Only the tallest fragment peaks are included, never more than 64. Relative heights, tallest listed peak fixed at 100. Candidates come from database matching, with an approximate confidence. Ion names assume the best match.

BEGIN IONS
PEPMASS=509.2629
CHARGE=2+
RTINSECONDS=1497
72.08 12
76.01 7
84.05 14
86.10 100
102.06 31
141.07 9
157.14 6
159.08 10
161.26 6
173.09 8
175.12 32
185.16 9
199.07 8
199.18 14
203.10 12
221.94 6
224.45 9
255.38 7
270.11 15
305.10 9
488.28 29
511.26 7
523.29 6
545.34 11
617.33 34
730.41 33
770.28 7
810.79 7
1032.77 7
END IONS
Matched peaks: 175.12 = y1, 488.28 = y4, 617.33 = y5, 730.41 = y6, 159.08 = b2, 141.07 = b2-H2O, 270.11 = b3-H2O, 84.05 = imm(E-H2O), 86.10 = imm(L/I), 102.06 = imm(E)
Top candidate: ASELEALER
Certainty: 99%
Modifications: none | Molecular formula: C42H72N12O17 | Calculated monoisotopic mass: 1016.5138 Da | Bonds covered: 5 of 8 | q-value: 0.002 | Protein: Uncharacterized protein (SMACR_08185, A0A8S8ZL67) | Protein positions: 94-102 | Precursor neutral mass: 1016.511 Da | Order not shown by the fragments: A1-S2, A6-E8

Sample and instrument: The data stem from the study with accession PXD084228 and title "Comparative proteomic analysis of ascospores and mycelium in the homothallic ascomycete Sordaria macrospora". The sample was prepared from Sordaria macrospora. Sample details: genotype: wild type; medium: SWG medium. Digestion of the proteins employed trypsin. These are HCD spectra acquired on Q Exactive HF.